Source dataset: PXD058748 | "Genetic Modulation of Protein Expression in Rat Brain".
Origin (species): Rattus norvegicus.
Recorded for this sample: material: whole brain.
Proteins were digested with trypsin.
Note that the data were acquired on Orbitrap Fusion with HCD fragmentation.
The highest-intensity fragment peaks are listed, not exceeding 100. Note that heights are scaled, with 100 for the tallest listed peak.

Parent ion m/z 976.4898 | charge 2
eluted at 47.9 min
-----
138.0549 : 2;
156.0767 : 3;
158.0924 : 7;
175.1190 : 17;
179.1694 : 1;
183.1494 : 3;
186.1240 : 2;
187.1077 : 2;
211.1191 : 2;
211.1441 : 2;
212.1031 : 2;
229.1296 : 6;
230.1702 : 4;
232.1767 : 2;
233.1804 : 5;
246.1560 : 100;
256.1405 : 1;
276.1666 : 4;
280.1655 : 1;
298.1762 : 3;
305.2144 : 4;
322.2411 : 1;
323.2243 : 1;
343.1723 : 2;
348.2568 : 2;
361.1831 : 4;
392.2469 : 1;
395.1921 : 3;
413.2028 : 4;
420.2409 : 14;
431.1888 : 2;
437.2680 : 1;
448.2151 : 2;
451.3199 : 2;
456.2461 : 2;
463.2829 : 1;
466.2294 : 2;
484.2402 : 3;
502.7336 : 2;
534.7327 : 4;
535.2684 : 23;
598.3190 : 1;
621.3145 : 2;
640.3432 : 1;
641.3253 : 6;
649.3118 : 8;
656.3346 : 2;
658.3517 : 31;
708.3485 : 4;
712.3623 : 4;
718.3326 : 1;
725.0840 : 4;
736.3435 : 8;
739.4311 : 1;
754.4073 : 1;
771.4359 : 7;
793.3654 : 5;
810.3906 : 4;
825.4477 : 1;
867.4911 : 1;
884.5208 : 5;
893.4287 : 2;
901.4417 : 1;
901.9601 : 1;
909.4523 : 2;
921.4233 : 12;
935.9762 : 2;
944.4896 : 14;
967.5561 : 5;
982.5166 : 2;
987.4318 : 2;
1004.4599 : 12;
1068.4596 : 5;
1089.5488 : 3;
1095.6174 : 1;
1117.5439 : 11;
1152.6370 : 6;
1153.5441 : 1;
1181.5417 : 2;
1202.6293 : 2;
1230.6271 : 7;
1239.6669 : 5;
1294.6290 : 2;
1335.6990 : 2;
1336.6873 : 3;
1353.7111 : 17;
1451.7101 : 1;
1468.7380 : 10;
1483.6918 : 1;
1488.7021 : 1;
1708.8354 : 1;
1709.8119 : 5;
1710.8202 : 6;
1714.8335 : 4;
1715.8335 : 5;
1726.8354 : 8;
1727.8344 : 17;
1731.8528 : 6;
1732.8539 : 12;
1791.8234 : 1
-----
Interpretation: (tmtpro)-DDNSGQM(ox)LLPLSDAR [very strong, 99%]
Intensity explained: 71%
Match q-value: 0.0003
Organism: Rattus norvegicus
Observed mass: 1950.965 Da
Order not shown by the fragments: P10-L11
Identified fragments: 175.1190: y(1), 246.1560: y(2), 361.1831: y(3), 448.2151: y(4), 658.3517: y(6), 771.4359: y(7), 884.5208: y(8), 420.2409: b(1), 535.2684: b(2), 649.3118: b(3), 736.3435: b(4), 793.3654: b(5), 921.4233: b(6), 1068.4596: b(7), 1181.5417: b(8), 1294.6290: b(9), 158.0924: y(1)-NH3, 229.1296: y(2)-NH3, 343.1723: y(3)-H2O, 431.1888: y(4)-NH3, 640.3432: y(6)-H2O, 641.3253: y(6)-NH3, 754.4073: y(7)-NH3, 867.4911: y(8)-NH3, 967.5561: y(9)-CH4SO, 1095.6174: y(10)-CH4SO, 1152.6370: y(11)-CH4SO, 1239.6669: y(12)-CH4SO, 1353.7111: y(13)-CH4SO, 1468.7380: y(14)-CH4SO, 718.3326: b(4)-H2O, 1004.4599: b(7)-CH4SO, 1117.5439: b(8)-CH4SO, 1230.6271: b(9)-CH4SO, 392.2469: a(1), 621.3145: a(3), 708.3485: a(4), 893.4287: a(6), 1153.5441: a(8), 944.4896: precursor-CH4SO 2+, 183.1494: internal LP-CO, 211.1441: internal LP, 280.1655: internal PLS-H2O, 298.1762: internal PLS, 413.2028: internal PLSD, 484.2402: internal PLSDA, 305.2144: intact tag